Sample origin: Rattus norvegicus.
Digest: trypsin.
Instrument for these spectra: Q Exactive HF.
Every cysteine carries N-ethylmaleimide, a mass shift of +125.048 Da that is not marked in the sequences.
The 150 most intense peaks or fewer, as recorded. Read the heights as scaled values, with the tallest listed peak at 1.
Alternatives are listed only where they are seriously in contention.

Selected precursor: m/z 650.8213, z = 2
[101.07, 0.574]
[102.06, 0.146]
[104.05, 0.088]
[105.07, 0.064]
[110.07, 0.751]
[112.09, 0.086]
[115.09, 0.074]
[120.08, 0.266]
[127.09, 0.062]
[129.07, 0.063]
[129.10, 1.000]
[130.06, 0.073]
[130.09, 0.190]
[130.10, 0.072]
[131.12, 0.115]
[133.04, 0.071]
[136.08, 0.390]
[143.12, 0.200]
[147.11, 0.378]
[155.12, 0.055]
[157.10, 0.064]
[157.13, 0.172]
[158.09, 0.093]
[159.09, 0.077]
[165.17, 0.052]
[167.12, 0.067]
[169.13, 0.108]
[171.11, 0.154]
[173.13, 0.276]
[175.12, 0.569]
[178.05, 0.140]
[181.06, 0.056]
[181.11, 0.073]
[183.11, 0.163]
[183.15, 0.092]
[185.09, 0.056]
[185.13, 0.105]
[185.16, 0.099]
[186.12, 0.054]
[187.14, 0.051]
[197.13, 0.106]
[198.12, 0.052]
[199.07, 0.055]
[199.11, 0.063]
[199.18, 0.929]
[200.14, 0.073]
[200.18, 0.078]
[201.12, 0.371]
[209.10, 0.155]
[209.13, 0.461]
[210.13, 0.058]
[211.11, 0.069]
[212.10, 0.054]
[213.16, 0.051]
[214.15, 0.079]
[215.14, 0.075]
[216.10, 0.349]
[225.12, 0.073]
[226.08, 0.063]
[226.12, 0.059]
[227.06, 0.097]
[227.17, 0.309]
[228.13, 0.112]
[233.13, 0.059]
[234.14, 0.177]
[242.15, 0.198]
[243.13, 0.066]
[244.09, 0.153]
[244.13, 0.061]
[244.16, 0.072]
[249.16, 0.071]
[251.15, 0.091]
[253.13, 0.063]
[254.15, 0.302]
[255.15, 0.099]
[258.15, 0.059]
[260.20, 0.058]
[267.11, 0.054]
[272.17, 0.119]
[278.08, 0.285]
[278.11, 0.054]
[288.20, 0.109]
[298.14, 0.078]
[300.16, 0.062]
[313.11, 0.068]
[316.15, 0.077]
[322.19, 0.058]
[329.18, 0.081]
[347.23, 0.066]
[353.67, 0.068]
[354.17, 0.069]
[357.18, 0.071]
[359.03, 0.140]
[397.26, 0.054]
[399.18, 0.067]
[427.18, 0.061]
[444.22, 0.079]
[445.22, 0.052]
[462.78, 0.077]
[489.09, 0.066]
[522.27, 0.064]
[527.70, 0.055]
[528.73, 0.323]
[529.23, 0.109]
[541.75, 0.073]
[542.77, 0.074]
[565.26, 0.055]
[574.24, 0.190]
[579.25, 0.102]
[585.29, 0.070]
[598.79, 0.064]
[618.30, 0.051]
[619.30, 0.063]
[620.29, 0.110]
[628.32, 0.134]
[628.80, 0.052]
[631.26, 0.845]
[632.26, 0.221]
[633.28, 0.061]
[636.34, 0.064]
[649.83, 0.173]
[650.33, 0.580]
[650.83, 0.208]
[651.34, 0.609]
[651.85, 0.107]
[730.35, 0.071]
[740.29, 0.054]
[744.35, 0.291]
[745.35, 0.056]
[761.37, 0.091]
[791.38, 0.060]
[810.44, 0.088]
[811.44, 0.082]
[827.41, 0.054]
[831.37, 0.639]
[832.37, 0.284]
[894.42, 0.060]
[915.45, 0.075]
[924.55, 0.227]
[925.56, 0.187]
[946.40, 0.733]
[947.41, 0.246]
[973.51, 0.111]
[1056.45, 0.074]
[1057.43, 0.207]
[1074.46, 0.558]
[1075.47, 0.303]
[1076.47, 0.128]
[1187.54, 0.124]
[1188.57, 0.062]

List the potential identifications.
ILQDSLGGNCR
P(correct): 99%

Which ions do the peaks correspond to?
175.12 (y1); 574.24 (y4); 631.26 (y5); 744.35 (y6); 831.37 (y7); 946.40 (y8); 1074.46 (y9); 1187.54 (y10); 227.17 (b2); 158.09 (y1-NH3); 1056.45 (y9-H2O); 1057.43 (y9-NH3); 528.73 (y9-H2O++); 199.18 (a2); 228.13 (internal-LGG); 258.15 (internal-SLG); 298.14 (internal-DSL-H2O); 316.15 (internal-DSL); 357.18 (internal-LQD); 101.07 (imm(Q)); 112.09 (imm(R-NH3)); 200.18 (a2 13C); 632.26 (y5 13C); 745.35 (y6 13C); 832.37 (y7 13C); 947.41 (y8 13C); 1075.47 (y9 13C); 1076.47 (y9 13C2)

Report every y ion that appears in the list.
y1, y4, y5, y6, y7, y8, y9 and y10.